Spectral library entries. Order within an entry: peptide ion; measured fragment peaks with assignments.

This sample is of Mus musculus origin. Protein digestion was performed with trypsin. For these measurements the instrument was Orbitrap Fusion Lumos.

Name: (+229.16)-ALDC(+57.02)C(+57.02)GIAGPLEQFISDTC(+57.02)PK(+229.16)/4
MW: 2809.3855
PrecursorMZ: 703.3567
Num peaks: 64
120.081 151 imm F
133.043 191 imm C(cam)
136.076 45
139.050 81
143.118 74
155.082 126 int. GP
159.092 176
175.119 94
183.149 129 int. PL-CO
211.144 103 int. PL
226.119 53 int. AGP
227.103 46
230.171 384 intact tag
233.165 45
237.168 74 y2^2+
240.098 84 int. EQ-H2O
258.109 64 int. EQ
265.163 99
268.166 59 int. GPL
273.213 64 a1
288.203 90
301.208 154 b1
325.179 63
334.185 325
340.187 82 int. PLE
345.197 41
351.259 42
362.695 75
376.276 356 y1
387.272 50
408.200 114
414.292 142 b2
458.282 50
468.246 77 int. PLEQ
473.329 999 y2
502.301 43
529.319 298 b3
544.330 47
546.345 72
572.325 240
633.360 44 y3
689.350 107 b4
730.411 119
734.409 97 y4
758.404 141
821.387 84 a5
831.440 146
836.518 43
849.379 109 b5
906.402 539 b6
912.477 69
931.482 49
936.467 122 y6
991.489 86 a7
1019.485 89 b7
1020.485 118
1044.568 125
1049.548 53 y7
1090.518 69 b8
1091.523 77 b8 13C
1147.541 66 b9
1148.547 68 b9 13C
1181.630 64
1197.622 41
Match confidence: near certain

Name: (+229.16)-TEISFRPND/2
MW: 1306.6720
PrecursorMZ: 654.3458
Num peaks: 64
120.081 280 imm F
173.150 88
175.119 90
176.160 76
186.154 61
188.160 112
207.114 85
212.104 143
217.134 61
230.171 999 intact tag
235.108 79
248.088 113 y2
248.181 439
287.151 106
301.245 61
303.224 102 a1
317.203 61
328.115 103 y3-NH3
331.219 143 b1
345.141 281 y3
359.214 65
374.183 64
376.277 363
402.256 72
404.235 69
432.266 96 a2
459.314 79
460.261 355 b2
468.279 64
482.278 163 b6^2+
484.216 81 y4-NH3
501.324 109
503.304 78
545.351 70 a3
573.346 272 b3
573.828 81
574.341 83
587.826 68 b8^2+
588.320 126
596.831 169
614.409 92
617.347 157
621.842 80
622.886 85
642.367 109 b4-H2O
645.832 59 p-NH3^2+
660.378 365 b4
735.343 94 y6
749.381 82
777.377 66
779.451 61 a5
789.435 62 b5-H2O
807.447 66 b5
824.472 121
848.427 114 y7
918.525 64
946.520 145 b6-NH3
977.470 75 y8
1035.526 60
1078.517 86
1133.529 64
1149.553 167
1150.554 330
1153.562 200
Match confidence: near certain